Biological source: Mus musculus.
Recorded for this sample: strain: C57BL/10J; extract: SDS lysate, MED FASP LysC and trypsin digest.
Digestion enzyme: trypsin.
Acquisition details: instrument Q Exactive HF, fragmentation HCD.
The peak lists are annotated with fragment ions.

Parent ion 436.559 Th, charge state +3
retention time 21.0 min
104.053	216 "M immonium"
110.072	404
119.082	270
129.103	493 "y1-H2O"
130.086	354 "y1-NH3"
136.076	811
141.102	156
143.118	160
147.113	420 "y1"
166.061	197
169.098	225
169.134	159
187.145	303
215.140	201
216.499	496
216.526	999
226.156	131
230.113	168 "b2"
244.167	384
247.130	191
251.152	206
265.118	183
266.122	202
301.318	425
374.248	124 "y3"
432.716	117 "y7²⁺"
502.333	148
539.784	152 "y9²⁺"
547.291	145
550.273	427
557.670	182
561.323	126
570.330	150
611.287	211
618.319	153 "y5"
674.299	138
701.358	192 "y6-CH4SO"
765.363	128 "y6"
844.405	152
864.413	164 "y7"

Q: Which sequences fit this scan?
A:
1. TQTLVM[+15.9949]EDRAK 99%

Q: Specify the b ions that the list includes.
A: b2.

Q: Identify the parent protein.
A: Metabotropic glycine receptor (Gpr158, Q8C419), residues 920 to 930.